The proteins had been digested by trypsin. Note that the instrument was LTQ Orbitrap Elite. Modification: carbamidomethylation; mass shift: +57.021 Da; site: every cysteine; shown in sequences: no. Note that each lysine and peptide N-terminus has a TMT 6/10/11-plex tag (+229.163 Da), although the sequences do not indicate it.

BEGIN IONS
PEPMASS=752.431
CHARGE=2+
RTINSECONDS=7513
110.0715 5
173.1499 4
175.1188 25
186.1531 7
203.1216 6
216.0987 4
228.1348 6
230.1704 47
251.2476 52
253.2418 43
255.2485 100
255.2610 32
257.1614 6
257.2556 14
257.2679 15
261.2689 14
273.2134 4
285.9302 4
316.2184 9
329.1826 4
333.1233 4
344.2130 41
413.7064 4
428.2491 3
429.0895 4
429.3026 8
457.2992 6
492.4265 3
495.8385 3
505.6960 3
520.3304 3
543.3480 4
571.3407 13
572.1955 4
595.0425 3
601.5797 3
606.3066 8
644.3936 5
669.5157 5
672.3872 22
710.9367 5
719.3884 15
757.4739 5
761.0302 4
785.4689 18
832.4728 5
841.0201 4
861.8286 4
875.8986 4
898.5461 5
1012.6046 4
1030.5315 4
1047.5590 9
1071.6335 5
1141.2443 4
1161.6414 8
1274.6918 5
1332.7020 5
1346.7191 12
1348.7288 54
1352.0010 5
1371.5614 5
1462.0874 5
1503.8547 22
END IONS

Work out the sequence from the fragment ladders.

Precursor m/z 752.431, charge 2+, neutral mass 1502.847 Da.

y ladder as read from the C-terminus, with water plus a proton (19.018) as the base:
y1 175.1188: +156.1010 = R
y? 606.3066: +431.1878 = a gap that this step does not resolve
y? 719.3884: +113.0818 = L/I
y? 832.4728: +113.0844 = L/I
y? 1047.5590: +215.0862 = a gap, perhaps N + T, or Q + S
Remainder from the last y ion to MH+: 456.30 = a gap, perhaps A + R, or L/I + N, or Q + V, after taking off the terminal +229.16

Starting from a proton (1.007), the b series reads from the N-terminus:
b1 344.2130: +343.2057 = N with the terminal +229.16
b2 457.2992: +113.0862 = L/I
b3 571.3407: +114.0415 = N
b4 672.3872: +101.0465 = T
b5 785.4689: +113.0817 = L/I
b6 898.5461: +113.0772 = L/I
b? 1012.6046: +114.0585 = tentatively N, or G + G

From b 1012.6046, y 175.1188 and the neutral mass: 317.14 = a gap, perhaps M + W

That gives NLNTLL[gap 114.0585][gap 317.14]R; these steps do not settle the rest. Each L may be isoleucine.

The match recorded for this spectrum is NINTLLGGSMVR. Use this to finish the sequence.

Gap 114.0585 -> GG (114.043)
Gap 317.14 -> SMV (317.141)
Whole peptide: calculated 1502.844 Da, measured 1502.847.

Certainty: 99%
Peak annotations: 175.12 = y1; 228.13 = internal LGG; 230.17 = intact tag; 257.16 = y2-17; 316.22 = a1; 329.18 = internal INT; 333.12 = internal GGSM; 344.21 = b1; 429.30 = a2; 457.30 = b2; 543.35 = a3; 571.34 = b3; 606.31 = y6; 644.39 = a4; 672.39 = b4; 719.39 = y7; 757.47 = a5; 785.47 = b5; 832.47 = y8; 898.55 = b6; 1012.60 = b8; 1030.53 = y10-17; 1047.56 = y10; 1503.85 = parent